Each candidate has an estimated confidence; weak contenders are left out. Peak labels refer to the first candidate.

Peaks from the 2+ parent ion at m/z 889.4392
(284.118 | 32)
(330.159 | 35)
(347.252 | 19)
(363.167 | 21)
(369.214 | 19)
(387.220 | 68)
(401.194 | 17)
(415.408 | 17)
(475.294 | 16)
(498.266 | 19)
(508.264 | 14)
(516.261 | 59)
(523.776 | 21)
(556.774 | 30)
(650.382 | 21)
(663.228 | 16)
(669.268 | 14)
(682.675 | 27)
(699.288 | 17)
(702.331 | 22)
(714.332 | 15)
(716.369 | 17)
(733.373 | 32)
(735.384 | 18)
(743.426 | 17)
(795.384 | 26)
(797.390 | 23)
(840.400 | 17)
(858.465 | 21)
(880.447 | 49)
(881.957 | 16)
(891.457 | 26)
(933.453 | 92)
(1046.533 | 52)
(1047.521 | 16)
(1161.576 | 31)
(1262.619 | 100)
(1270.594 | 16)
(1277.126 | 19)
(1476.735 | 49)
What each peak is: 475.29: y4 | 516.26: b5 | 523.78: y9^2 | 714.33: b7-18 | 733.37: y6 | 880.45: precursor-18^2 | 933.45: y8 | 1046.53: y9 | 1161.58: y10 | 1262.62: y11 | 1476.74: y13
Interpretation: VSDLTTN[Deamidated]LAEEEEKAK - 0.90
Precursor error: +0.5 ppm
Explained intensity: 45%
Protein match: Myosin-11 (Myh11, O08638)
Residues: 1008-1023
Species: Mus musculus
Residues whose order the peaks leave open: V1-D3, L4-T5, A9-E10, E13-K16

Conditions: The sample was obtained from Mus musculus. Experimental condition: material: sperm from caudal epididymis; time: 8 weeks old; multiplexed genotypes: Tmem232 knockout and wild type. The digesting enzyme was trypsin. Spectrometer: timsTOF Pro. Fragment m/z values are singly charged equivalents where a charge could be assigned, and as recorded otherwise.